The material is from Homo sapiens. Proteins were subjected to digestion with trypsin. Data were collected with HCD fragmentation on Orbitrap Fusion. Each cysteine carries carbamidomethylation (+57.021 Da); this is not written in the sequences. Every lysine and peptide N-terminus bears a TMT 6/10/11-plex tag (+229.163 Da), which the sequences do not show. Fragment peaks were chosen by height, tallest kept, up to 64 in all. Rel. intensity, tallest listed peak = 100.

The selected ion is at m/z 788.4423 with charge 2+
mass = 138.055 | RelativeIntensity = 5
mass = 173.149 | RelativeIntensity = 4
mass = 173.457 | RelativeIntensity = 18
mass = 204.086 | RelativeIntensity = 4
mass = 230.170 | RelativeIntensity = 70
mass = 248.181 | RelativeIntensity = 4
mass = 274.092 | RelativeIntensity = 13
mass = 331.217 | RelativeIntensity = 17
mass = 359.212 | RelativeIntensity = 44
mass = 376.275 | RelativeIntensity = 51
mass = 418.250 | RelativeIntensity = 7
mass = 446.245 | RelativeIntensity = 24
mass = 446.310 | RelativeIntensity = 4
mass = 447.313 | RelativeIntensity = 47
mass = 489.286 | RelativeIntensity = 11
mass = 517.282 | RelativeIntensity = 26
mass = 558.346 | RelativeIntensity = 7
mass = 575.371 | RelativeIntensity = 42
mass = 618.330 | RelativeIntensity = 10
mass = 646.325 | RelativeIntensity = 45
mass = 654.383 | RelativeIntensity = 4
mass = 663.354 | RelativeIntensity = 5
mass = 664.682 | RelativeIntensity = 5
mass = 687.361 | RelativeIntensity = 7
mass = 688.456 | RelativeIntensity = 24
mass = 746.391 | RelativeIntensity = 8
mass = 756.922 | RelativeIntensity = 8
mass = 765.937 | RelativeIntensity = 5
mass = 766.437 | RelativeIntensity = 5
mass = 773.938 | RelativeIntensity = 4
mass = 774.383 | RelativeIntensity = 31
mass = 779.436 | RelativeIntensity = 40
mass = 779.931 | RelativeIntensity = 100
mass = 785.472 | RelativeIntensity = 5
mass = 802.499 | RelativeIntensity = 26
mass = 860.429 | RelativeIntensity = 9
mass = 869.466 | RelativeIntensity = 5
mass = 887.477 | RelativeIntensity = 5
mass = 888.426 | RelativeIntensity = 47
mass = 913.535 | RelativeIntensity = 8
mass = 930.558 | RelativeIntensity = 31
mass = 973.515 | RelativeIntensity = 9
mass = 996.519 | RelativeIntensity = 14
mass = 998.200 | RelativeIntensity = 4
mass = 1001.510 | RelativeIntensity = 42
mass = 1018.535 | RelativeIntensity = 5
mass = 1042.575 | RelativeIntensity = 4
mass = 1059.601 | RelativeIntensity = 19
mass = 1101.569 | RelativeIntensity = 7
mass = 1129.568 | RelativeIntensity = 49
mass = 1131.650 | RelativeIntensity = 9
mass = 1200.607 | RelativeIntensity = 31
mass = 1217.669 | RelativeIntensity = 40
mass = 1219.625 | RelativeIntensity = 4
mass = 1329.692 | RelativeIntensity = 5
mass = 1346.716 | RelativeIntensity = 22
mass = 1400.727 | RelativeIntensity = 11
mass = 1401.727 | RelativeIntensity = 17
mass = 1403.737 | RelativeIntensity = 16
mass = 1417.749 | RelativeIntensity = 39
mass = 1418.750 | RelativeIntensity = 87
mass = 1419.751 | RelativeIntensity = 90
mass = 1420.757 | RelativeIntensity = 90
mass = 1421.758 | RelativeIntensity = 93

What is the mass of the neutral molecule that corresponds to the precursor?
1574.870 Da. Working: subtract the proton mass 1.00728 from the m/z, then multiply by 2.

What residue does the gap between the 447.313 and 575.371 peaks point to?
The spacing of 128.058 matches glutamine (Q), whose residue mass is 128.059.

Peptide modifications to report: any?
No, there is none to report.

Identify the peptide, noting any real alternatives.
ESAEQNLQAK 99%

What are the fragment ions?
376.275 [y1] | 447.313 [y2] | 575.371 [y3] | 688.456 [y4] | 802.499 [y5] | 930.558 [y6] | 1059.601 [y7] | 1217.669 [y9] | 359.212 [b1] | 446.245 [b2] | 517.282 [b3] | 646.325 [b4] | 774.383 [b5] | 888.426 [b6] | 1001.510 [b7] | 1129.568 [b8] | 1200.607 [b9] | 558.346 [y3-NH3] | 785.472 [y5-NH3] | 913.535 [y6-NH3] | 1042.575 [y7-NH3] | 331.217 [a1] | 418.250 [a2] | 489.286 [a3] | 618.330 [a4] | 746.391 [a5] | 860.429 [a6] | 973.515 [a7] | 1101.569 [a8] | 779.436 [precursor-H2O++] | 779.931 [precursor-NH3++] | 230.170 [whole tag]

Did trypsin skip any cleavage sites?
Zero.

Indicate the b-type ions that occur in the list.
b1, b2, b3, b4, b5, b6, b7, b8 and b9.

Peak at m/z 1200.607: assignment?
The ion observed at m/z 1200.607 is b9. It represents the first 9 residues (ESAEQNLQA), charge 1+.

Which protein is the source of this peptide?
Tektin-2 (TEKT2, Q9UIF3), residues 97 to 106.